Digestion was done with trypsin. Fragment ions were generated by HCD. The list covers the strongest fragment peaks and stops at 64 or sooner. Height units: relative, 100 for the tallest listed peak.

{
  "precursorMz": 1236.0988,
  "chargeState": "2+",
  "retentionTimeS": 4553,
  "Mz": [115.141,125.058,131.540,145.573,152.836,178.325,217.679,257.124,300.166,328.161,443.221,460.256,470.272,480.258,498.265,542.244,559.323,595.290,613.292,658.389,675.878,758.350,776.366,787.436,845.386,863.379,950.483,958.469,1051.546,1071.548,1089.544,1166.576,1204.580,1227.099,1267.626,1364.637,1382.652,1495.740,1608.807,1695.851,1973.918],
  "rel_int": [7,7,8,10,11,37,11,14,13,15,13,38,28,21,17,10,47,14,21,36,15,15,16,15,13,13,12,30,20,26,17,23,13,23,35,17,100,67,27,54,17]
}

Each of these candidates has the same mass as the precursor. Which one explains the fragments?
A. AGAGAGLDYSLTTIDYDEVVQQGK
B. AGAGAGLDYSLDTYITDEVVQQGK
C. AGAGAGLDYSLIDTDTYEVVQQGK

C - AGAGAGLDYSLIDTDTYEVVQQGK.

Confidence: 0.99
Annotation: {"b4+": 257.124, "a5+": 300.166, "b5+": 328.161, "y4-NH3+": 443.221, "y4+": 460.256, "a7+": 470.272, "b7-H2O+": 480.258, "b7+": 498.265, "y5+": 559.323, "b8-H2O+": 595.290, "b8+": 613.292, "y6+": 658.389, "b9-H2O+": 758.350, "b9+": 776.366, "y7+": 787.436, "b10-H2O+": 845.386, "b10+": 863.379, "y8+": 950.483, "b11-H2O+": 958.469, "y9+": 1051.546, "b12-H2O+": 1071.548, "b12+": 1089.544, "y10+": 1166.576, "b13+": 1204.580, "prec-H2O++": 1227.099, "y11+": 1267.626, "y12-H2O+": 1364.637, "y12+": 1382.652, "y13+": 1495.740, "y14+": 1608.807, "y15+": 1695.851, "y17+": 1973.918}